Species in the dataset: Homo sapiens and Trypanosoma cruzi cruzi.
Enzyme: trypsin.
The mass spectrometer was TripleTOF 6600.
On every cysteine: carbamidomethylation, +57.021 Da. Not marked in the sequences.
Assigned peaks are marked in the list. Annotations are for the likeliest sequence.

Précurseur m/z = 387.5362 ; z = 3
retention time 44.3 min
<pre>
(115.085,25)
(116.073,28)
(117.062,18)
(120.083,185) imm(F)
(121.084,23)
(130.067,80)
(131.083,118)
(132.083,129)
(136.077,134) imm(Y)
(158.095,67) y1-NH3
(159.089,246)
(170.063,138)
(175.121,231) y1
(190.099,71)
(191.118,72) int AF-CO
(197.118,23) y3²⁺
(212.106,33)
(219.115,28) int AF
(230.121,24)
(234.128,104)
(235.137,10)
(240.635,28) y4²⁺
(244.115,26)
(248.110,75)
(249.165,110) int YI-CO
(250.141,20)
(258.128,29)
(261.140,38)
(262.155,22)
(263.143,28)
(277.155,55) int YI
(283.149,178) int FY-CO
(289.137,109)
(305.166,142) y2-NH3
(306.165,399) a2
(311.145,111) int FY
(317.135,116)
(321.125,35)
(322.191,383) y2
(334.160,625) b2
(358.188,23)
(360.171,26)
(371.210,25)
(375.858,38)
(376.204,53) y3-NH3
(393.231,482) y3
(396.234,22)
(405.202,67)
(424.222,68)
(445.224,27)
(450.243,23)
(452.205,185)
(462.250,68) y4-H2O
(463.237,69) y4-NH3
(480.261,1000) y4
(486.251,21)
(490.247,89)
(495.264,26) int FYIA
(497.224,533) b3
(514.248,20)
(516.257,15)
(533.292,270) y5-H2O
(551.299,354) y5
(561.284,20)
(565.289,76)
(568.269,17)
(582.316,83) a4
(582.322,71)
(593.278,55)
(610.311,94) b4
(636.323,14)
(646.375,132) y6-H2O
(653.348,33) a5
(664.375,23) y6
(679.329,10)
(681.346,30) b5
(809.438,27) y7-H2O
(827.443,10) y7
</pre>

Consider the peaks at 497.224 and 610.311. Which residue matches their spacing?
The spacing comes out at 113.087. That corresponds to leucine or isoleucine (L/I), residue mass 113.084.

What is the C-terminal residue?
Arginine, R.

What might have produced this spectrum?
WFYIASAFR
Probability: 99%
Lower-ranked matches: nothing close

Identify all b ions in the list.
b2, b3, b4 and b5.

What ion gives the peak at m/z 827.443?
The peak at m/z 827.443 is y7: the last 7 residues (YIASAFR), charge 1+.

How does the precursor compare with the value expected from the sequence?
Calculated m/z 387.5344 implies an error of +4.6 ppm.